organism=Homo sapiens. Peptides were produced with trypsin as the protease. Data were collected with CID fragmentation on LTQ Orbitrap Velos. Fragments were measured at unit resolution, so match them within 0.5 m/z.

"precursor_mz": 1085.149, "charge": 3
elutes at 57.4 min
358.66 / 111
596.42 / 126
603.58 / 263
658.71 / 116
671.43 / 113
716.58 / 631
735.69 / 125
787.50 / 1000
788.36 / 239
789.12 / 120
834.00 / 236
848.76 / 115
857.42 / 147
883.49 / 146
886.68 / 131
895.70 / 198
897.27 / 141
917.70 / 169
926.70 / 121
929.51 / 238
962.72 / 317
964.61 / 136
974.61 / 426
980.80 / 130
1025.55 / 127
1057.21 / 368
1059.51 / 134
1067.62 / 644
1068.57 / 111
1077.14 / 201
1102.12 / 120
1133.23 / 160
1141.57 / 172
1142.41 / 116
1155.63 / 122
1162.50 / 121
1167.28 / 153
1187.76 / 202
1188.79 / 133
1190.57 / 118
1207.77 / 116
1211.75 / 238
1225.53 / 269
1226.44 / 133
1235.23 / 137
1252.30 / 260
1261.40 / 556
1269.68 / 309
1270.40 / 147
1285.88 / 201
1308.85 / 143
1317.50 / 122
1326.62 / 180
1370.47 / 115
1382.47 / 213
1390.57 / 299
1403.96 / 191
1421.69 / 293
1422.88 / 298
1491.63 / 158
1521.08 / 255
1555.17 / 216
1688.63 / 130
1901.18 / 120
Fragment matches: 603.58 y5, 716.58 y6 +L, 787.50 y7 +A, 886.68 y8 +V, 1555.17 y28²⁺, 1207.77 b12, 1308.85 b13 +T, 1421.69 b14 +I, 1269.68 b24²⁺, 1190.57 b12-NH3, 1067.62 b20-H2O²⁺, 1317.50 b25-H2O²⁺, 788.36 y7 13C, 1422.88 b14 13C
Proposed sequence: GSNSGM[Oxidation]DSNIDLTIVEDEEEESVALEQAQK
Probability: 0.90
PTMs: oxidation on M6
Bond coverage: 8 of 29
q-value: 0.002
Protein: Caveolae-associated protein 2 (CAVIN2, O95810)
Protein positions: 363-392
Precursor neutral mass: 3252.425 Da